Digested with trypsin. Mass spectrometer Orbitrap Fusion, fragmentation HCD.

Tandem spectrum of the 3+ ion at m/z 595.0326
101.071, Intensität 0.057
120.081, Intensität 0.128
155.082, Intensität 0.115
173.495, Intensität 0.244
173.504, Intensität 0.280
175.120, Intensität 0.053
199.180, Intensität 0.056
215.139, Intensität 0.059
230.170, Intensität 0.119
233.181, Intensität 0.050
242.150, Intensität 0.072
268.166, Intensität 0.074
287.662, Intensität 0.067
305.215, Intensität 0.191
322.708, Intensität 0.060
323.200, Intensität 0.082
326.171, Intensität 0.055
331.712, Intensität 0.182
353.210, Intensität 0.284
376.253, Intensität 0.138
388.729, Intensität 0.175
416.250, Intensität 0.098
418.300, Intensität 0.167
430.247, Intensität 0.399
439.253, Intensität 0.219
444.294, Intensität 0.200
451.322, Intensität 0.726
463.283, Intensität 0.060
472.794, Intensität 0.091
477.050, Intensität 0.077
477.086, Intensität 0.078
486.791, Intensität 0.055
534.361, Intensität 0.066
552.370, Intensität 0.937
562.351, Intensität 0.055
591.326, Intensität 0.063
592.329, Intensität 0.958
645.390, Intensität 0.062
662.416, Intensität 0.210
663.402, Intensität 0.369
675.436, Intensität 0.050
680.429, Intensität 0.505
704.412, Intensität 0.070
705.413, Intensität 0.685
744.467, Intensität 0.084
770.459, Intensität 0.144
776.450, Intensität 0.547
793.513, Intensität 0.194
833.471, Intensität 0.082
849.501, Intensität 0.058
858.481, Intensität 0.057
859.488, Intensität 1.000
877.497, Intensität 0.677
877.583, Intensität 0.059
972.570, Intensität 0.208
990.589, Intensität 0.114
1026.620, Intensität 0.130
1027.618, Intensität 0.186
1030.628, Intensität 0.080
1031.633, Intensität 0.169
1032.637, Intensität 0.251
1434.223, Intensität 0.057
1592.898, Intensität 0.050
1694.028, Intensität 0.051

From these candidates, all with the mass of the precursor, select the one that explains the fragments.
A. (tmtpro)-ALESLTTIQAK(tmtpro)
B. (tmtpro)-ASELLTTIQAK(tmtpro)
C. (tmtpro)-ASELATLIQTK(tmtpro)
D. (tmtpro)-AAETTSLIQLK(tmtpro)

Candidate C: (tmtpro)-ASELATLIQTK(tmtpro). Matching the b and y ions to the spectrum gives 4 for A, 6 for B, 11 for C and 3 for D.

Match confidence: 99%
Fragment annotation:
* 859.488 = b6-H2O
* 592.329 = b3
* 552.370 = y2
* 451.322 = y1
* 705.413 = b4
* 877.497 = b6
* 776.450 = b5
* 680.429 = y3
* 663.402 = y3-NH3
* 662.416 = y3-H2O
* 972.570 = b7-H2O
* 793.513 = y4
* 305.215 = intact tag
* 331.712 = y3-H2O²⁺
* 376.253 = b1
* 990.589 = b7
* 242.150 = internal IQ
* 534.361 = y2-H2O
* 463.283 = b2
* 215.139 = internal TL
* 849.501 = a6
* 101.071 = Imm-Q